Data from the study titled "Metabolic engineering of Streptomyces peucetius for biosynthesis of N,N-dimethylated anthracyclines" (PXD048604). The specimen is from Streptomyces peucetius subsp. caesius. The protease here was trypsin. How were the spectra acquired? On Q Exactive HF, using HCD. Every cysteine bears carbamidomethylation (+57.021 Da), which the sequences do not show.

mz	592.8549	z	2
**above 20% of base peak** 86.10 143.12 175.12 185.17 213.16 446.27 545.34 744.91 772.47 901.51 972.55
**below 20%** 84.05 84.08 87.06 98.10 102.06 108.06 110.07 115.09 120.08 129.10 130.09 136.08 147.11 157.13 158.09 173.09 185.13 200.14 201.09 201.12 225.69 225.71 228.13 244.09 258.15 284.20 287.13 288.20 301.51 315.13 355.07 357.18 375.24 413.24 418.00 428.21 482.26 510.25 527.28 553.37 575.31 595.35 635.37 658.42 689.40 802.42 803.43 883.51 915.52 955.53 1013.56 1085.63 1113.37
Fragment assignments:
imm E-H2O 84.05
imm L/I 86.10
imm N 87.06
imm E 102.06
internal LA-CO 157.13
y1-NH3 158.09
internal AE-CO 173.09
y1 175.12
internal LA 185.13
a2 185.17
internal NI-CO 200.14
internal AE 201.09
internal SL 201.12
b2 213.16
internal NI 228.13
internal EN 244.09
internal VAS 258.15
b3 284.20
y2 288.20
internal AEN 315.13
internal ENI 357.18
y3 375.24
b4 413.24
internal LAEN 428.21
y4 446.27
b5-NH3 510.25
b5 527.28
y5 545.34
y6 658.42
y7 772.47
y8-H2O 883.51
y8 901.51
y9-NH3 955.53
y9 972.55
y10 1085.63
Putative peptide: VLAENIVASLR
Reliability: very strong
Theoretical neutral mass: 1183.6925 Da
Precursor error: +2.3 ppm
Backbone bonds with an ion: 10 of 10
From protein: NAD(P)/FAD-dependent oxidoreductase (OGH68_17245, A0ABY6IB34)
Taxon: Streptomyces peucetius
Precursor neutral mass: 1183.695 Da
Residues the ladder does not order: none